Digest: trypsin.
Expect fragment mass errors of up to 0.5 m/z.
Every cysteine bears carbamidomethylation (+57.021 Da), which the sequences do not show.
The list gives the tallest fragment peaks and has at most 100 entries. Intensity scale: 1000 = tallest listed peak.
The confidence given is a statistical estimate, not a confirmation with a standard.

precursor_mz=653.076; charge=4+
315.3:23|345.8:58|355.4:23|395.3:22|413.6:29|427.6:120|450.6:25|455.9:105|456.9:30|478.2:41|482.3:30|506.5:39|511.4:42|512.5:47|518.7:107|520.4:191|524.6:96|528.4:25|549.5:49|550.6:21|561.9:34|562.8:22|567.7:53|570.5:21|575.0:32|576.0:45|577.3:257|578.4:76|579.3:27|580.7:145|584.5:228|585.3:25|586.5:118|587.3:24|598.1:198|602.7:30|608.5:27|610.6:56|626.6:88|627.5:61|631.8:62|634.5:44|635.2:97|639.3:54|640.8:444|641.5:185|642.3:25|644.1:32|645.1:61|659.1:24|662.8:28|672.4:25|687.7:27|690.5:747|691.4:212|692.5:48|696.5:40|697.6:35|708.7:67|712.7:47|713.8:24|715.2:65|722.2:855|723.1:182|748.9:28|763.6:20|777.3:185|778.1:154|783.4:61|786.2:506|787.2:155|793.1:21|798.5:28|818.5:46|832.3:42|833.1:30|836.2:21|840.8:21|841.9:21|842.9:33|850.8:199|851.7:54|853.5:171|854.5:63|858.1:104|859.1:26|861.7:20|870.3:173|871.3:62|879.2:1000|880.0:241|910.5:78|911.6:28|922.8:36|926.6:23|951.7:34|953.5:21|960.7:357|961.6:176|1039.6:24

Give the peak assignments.
355.4 -> y3 +HAK, 696.5 -> y6 +LLD, 598.1 -> y10++, 722.2 -> y12++ +FT, 786.2 -> y13++ +Q, 524.6 -> y13+++, 850.8 -> y14++ +E, 879.2 -> y15++ +G, 586.5 -> y15+++, 960.7 -> y16++ +Y, 640.8 -> y16+++, 577.3 -> b4, 690.5 -> b5 +I, 853.5 -> b6 +Y, 427.6 -> b6++, 910.5 -> b7 +G, 455.9 -> b7++, 1039.6 -> b8 +E, 520.4 -> b8++, 584.5 -> b9++ +Q, 578.4 -> b4 isotope, 691.4 -> b5 isotope, 854.5 -> b6 isotope, 911.6 -> b7 isotope

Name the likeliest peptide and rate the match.
RYEQIYGEQFTPCQLLLDHAK
Confidence: 0.99

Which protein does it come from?
Trifunctional enzyme subunit alpha, mitochondrial (CGI_10023439, K1QSX8), residues 2113 to 2133; it is shared, with other genes numbering 5.